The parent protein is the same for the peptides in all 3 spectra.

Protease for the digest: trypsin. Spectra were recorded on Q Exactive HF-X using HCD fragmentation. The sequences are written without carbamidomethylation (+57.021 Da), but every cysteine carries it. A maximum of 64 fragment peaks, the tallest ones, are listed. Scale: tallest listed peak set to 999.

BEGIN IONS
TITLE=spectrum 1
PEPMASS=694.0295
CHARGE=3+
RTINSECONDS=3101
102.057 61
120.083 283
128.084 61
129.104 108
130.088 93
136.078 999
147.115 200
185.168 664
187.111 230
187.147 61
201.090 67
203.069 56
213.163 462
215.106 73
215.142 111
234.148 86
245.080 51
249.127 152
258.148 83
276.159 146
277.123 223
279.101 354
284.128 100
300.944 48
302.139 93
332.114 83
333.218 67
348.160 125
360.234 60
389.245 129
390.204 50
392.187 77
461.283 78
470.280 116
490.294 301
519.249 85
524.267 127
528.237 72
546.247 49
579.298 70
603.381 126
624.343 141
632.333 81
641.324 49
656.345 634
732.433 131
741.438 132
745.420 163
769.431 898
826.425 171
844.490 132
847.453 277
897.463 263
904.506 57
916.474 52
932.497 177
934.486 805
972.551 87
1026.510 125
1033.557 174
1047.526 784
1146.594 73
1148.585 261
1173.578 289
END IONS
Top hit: VRVDGELYDVSDEITLEK (confidence 99%)
Peak labels:
136.08: imm. Y
769.43: b7
934.49: y8
1047.53: b9
656.35: b6
279.10: internal YD
490.29: y4
120.08: b2-NH3++
847.45: y7
1148.59: y10
187.11: internal VS
147.12: y1
932.50: b8
1033.56: y9
276.16: y2
741.44: a7
389.25: y3
524.27: b9++
603.38: y5
470.28: b4
215.14: internal IT
129.10: y1-H2O
284.13: internal DVS-H2O
130.09: y1-NH3
302.14: internal DVS
258.15: y2-H2O
332.11: internal SDE
392.19: internal LYD
1146.59: b10
215.11: internal VD
187.15: internal IT-CO
102.06: imm. E
904.51: a8
203.07: internal SD
916.47: y8-H2O
245.08: internal DE
Further peaks fit a co-eluting peptide: IVFEAMAYQVSK (2+), giving b2 213.16, y2 234.15, y3 333.22, b3 360.23, y5 624.34, y7 826.43, y8 897.46, y9 1026.51, y10 1173.58

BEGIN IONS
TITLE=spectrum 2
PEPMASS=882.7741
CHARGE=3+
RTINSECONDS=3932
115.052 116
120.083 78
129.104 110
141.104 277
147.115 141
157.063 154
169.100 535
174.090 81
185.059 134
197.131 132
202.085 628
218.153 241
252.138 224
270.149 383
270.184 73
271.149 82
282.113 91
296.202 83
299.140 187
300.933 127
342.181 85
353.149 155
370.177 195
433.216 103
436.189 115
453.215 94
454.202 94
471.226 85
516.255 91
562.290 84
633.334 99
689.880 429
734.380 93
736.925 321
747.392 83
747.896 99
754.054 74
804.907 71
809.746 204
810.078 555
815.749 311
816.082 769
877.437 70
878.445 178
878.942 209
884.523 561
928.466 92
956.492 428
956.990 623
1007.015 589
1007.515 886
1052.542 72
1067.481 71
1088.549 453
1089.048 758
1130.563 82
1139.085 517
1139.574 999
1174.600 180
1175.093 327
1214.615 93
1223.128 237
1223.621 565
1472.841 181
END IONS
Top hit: SNPATYTGVFDDIRDLFTATNEAK (confidence 99%)
Peak labels:
1007.52: y18++ isotope
816.08: y22+++ isotope
1089.05: y19++ isotope
202.09: b2
956.99: y17++ isotope
1007.02: y18++
1223.62: y22++ isotope
1088.55: y19++
689.88: y12++
956.49: y17++
270.15: internal PAT
1175.09: y21++ isotope
815.75: y22+++
218.15: y2
1223.13: y22++
252.14: internal PAT-H2O
878.94: y15++ isotope
370.18: b4
299.14: b3
1174.60: y21++
878.45: y15++
353.15: b4-NH3
147.12: y1
185.06: b2-NH3
129.10: y1-H2O
433.22: internal PATY
747.90: y13++ isotope
633.33: y11++
454.20: b5-NH3
453.22: b5-H2O
734.38: y7
1214.62: y22-NH3++
282.11: b3-NH3
342.18: a4
471.23: b5
562.29: y5
747.39: y13++
1130.56: y20-NH3++
174.09: a2
120.08: imm. F
804.91: y14++

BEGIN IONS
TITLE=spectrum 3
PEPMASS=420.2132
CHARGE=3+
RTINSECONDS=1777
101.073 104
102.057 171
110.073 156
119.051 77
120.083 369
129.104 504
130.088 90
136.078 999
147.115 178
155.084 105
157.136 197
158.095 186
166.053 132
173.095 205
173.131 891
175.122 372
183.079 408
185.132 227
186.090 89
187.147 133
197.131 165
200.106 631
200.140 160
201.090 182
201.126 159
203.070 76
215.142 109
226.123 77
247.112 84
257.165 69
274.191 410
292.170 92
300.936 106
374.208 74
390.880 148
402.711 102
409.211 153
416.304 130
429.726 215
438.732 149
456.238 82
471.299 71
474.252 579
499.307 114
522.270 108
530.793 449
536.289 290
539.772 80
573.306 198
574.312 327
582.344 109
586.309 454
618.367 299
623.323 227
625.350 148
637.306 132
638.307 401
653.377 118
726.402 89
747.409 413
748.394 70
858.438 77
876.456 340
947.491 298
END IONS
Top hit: YKETNSDFVR (confidence 99%)
Peak labels:
136.08: imm. Y
274.19: y2
175.12: y1
120.08: imm. F
536.29: y4
623.32: y5
158.10: y1-NH3
102.06: imm. E
292.17: b2
539.77: y9-NH3++
257.17: y2-NH3

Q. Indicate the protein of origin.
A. UvrABC system protein A (uvrA, A0A2X0SCH9, Brochothrix thermosphacta).

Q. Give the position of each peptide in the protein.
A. VRVDGELYDVSDEITLEK (180-197), YKETNSDFVR (386-395), SNPATYTGVFDDIRDLFTATNEAK (698-721).

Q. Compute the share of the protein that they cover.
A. 5%, that is 52 of 956 residues.